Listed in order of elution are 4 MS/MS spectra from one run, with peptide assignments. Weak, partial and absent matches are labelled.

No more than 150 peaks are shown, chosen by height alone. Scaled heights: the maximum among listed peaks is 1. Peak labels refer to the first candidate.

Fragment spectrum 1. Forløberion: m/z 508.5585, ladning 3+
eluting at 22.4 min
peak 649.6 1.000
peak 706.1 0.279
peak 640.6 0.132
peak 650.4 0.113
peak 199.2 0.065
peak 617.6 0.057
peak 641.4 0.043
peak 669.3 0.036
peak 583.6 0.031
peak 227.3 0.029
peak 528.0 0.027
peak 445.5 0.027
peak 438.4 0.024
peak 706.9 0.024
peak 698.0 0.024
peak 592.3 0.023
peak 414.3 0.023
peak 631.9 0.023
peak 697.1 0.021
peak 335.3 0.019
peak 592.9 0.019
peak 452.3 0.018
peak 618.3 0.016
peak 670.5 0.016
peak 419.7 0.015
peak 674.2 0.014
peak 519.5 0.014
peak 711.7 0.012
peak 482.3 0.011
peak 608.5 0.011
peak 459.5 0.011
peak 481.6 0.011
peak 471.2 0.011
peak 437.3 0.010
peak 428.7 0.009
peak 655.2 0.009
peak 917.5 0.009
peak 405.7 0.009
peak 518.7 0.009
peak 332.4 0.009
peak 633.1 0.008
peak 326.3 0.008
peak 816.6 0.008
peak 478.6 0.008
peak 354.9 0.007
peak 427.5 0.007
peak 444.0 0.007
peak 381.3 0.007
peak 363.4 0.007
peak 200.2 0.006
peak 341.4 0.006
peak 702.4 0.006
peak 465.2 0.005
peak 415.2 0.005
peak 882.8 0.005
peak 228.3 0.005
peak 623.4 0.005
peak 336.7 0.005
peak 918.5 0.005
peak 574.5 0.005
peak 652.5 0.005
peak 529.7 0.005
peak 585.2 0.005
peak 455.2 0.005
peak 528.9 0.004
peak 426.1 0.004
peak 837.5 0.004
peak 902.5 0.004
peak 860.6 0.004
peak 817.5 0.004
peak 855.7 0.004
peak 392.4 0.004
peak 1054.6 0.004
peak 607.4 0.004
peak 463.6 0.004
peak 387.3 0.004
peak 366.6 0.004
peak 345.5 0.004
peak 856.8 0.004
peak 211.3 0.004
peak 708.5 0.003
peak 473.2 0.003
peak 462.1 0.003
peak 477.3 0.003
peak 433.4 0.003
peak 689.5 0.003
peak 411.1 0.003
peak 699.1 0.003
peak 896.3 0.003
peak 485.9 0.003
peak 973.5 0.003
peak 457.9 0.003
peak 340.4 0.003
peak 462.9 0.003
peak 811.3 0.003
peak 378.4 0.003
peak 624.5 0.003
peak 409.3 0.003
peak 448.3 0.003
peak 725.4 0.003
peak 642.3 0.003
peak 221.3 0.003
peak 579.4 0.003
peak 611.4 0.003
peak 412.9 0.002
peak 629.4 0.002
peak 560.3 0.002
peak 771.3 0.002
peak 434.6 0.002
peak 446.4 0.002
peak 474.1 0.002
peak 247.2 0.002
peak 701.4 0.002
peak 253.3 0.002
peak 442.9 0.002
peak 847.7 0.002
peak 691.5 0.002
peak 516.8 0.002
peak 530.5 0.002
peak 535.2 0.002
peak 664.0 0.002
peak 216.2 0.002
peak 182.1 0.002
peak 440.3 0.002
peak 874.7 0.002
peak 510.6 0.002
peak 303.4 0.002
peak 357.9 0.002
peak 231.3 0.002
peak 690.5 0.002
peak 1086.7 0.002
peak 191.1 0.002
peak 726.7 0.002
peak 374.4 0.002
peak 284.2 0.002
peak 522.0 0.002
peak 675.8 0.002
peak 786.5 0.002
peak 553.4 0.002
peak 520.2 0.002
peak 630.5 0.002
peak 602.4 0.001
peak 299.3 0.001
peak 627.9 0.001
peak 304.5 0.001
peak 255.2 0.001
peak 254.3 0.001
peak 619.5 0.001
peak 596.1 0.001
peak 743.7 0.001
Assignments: 438.4 y4+; 669.3 y6+ +C(cam)A; 528.0 y9++ +HTF; 592.3 y10++ +E; 649.6 y11++ +N; 706.1 y12++ +L; 227.3 b2+ +IL; 640.6 y11-H2O++; 697.1 y12-H2O++; 199.2 a2+; 670.5 y6+ M+1
Suggested sequence: ILNEHTFC(cam)AGM(ox)SK
Match confidence: very high, 99%
Cleavages seen: 6 of 12 | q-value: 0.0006 | Organism: Homo sapiens | Neutral mass: 1522.654 Da

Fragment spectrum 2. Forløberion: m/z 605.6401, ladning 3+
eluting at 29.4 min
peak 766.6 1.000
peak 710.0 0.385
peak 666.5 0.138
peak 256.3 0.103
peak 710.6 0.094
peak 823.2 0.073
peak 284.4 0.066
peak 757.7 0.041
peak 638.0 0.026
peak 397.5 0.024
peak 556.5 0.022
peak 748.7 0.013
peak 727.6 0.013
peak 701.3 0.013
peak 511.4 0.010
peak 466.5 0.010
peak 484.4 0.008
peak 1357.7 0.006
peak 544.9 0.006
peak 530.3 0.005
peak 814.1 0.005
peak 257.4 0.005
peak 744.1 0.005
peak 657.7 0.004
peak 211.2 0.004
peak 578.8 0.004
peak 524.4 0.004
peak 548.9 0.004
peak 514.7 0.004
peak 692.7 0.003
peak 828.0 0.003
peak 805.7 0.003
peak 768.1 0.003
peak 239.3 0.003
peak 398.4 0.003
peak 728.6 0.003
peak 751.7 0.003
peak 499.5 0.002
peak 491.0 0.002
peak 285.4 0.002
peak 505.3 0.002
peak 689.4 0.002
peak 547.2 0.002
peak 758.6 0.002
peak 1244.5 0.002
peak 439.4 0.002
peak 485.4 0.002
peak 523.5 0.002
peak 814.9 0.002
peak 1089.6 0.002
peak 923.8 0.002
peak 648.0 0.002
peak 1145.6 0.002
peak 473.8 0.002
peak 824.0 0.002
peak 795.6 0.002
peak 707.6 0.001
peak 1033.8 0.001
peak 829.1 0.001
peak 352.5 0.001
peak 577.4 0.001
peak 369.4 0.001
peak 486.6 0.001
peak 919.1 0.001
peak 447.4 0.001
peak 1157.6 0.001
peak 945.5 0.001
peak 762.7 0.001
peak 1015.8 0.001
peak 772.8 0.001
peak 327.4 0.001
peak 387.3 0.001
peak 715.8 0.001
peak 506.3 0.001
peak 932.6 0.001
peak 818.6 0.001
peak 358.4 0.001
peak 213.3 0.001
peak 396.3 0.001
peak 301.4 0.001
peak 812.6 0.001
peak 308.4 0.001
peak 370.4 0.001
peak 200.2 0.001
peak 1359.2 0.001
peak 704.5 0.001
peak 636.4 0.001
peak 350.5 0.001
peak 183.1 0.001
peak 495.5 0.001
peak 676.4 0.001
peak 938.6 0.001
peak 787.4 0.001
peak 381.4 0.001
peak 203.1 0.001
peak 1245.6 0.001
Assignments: 710.0 y13++; 766.6 y14++ +I; 823.2 y15++ +L; 284.4 b2+ +(cam)-LL; 397.5 b3+ +I; 757.7 y14-H2O++; 256.3 a2+; 398.4 b3+ M+1
Suggested sequence: (cam)-LLIYGNSNRPSGVPDR
Match confidence: low, 40%
Lower-ranked matches: something unlisted (low, 60%)
Neutral mass: 1813.898 Da

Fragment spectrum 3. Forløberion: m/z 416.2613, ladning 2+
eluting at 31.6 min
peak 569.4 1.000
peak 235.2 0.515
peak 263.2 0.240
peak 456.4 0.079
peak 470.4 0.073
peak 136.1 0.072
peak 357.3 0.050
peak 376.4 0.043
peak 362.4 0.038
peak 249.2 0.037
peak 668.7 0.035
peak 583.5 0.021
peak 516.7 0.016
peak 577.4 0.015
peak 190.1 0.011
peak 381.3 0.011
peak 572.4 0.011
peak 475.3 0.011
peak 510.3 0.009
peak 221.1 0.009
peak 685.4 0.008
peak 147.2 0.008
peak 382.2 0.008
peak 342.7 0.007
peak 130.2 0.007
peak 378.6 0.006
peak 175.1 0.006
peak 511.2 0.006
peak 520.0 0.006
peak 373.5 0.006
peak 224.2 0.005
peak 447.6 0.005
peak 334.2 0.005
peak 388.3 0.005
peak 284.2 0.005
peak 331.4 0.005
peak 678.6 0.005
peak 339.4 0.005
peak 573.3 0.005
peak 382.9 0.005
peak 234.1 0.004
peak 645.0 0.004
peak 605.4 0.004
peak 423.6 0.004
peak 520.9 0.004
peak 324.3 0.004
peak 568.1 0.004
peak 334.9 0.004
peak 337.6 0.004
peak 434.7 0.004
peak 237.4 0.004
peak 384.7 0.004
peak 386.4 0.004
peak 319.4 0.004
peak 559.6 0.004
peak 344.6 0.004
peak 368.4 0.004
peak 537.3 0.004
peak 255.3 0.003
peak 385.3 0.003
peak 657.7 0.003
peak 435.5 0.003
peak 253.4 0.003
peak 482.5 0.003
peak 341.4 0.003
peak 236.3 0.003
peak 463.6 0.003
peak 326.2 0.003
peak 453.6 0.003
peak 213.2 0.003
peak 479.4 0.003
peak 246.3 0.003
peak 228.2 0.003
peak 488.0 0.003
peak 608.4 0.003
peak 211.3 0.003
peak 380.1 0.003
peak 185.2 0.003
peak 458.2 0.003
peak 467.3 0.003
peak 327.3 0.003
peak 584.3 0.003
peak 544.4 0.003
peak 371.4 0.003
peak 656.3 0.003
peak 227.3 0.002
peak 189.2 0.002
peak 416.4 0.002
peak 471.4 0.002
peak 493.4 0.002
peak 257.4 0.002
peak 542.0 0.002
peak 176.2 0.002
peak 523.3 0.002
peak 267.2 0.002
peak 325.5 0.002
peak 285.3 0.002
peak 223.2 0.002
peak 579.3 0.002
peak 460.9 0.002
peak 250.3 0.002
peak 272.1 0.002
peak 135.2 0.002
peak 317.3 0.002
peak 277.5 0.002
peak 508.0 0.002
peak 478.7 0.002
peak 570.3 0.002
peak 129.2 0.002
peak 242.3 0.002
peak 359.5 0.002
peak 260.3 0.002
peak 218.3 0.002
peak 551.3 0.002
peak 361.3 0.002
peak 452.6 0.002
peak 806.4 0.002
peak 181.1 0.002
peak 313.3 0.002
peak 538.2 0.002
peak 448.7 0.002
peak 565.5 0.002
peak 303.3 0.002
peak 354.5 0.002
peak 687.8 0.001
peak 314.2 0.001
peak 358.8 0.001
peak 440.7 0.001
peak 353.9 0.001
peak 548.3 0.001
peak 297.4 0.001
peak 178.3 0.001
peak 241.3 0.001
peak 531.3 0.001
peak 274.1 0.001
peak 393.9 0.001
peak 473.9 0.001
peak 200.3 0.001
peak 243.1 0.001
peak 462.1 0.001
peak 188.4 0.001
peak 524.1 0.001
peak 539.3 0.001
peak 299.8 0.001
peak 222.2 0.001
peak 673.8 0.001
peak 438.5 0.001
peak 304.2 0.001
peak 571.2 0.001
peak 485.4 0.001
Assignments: 357.3 y3+ +PLK; 456.4 y4+ +V; 569.4 y5+ +I; 668.7 y6+ +V; 263.2 b2+ +YV; 376.4 b3+ +I; 235.2 a2+; 570.3 y5+ M+1
Suggested sequence: YVIVPLK
Match confidence: very high, 99%
Cleavages seen: 4 of 6 | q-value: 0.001 | Neutral mass: 830.508 Da

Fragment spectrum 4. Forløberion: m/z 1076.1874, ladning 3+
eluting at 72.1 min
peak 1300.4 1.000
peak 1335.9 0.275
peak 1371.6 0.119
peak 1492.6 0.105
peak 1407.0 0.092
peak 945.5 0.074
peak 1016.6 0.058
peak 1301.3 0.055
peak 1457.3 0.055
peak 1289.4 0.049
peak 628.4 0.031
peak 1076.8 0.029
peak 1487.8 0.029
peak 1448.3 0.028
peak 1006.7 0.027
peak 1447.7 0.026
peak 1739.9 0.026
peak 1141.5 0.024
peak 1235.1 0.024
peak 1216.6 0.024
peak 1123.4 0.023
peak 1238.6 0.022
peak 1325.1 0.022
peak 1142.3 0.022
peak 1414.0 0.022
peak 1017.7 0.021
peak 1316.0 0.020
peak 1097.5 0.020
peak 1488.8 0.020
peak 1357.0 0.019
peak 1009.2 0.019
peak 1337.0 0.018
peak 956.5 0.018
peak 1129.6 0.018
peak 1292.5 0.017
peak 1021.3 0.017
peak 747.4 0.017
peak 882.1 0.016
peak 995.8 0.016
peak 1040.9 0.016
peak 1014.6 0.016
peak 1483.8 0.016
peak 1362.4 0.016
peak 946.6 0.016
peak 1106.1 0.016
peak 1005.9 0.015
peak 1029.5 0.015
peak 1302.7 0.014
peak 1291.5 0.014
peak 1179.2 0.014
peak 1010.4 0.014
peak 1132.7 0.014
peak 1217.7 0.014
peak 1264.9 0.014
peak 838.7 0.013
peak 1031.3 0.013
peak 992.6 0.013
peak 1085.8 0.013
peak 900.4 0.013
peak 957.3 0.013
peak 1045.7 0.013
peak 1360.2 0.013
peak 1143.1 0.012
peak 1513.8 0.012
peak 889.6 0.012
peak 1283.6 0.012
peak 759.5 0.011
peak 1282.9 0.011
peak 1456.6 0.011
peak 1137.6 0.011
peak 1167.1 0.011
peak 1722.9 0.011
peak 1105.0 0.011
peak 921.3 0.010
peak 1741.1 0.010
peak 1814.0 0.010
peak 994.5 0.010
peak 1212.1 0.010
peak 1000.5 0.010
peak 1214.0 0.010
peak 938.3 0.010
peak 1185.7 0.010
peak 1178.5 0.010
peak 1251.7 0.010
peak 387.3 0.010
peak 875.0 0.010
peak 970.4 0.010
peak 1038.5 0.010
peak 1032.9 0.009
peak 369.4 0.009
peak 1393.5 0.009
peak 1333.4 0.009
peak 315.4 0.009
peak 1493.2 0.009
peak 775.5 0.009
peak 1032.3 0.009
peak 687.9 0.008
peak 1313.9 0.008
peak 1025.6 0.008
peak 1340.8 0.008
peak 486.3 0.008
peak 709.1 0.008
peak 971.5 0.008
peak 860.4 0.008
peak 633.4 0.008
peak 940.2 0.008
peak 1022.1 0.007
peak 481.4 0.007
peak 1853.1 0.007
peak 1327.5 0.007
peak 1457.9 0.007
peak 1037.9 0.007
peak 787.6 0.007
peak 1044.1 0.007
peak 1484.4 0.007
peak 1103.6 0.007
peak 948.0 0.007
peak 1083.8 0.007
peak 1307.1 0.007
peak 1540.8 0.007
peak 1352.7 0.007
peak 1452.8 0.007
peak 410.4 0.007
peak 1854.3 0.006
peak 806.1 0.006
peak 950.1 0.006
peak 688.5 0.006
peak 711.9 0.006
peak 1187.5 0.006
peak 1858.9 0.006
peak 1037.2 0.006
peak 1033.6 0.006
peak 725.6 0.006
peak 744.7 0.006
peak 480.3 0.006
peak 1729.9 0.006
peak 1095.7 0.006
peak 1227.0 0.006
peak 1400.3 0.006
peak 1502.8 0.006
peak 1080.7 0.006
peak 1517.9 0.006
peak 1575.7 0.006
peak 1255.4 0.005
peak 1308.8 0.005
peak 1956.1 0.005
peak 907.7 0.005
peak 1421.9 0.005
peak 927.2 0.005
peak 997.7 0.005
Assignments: 945.5 y8+; 1016.6 y9+ +A; 1216.6 y11+ +SL; 1739.9 y16+; 1123.4 y21++; 1300.4 y24++ +PEQ; 1335.9 y25++ +A; 1371.6 y26++ +A; 1407.0 y27++ +A; 628.4 b7+; 1487.8 b15+; 1141.5 b23++; 1492.6 b29++; 946.6 y8+ M+1; 1017.7 y9+ M+1; 1217.7 y11+ M+1; 1488.8 b15+ M+1; 1741.1 y16+ M+1
Suggested sequence: ADEVAAAPEQIAADIPEVVVSLAWDESLAPK + a sodium ion in place of a proton (+21.982 Da) (site open)
Match confidence: high, 90%
Neutral mass: 3225.540 Da

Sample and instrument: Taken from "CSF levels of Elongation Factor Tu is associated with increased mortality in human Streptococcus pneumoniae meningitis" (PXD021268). Sample source (organism): Homo sapiens. Sample details: material: cerebrospinal fluid; clinical group: pneumococcal meningitis; time: hospital admission, before antibiotics. Proteins were subjected to digestion with trypsin. Mass spectrometer: LTQ Orbitrap. Fragmentation method: CID. Fragments were measured at unit resolution, so match them within 0.5 m/z.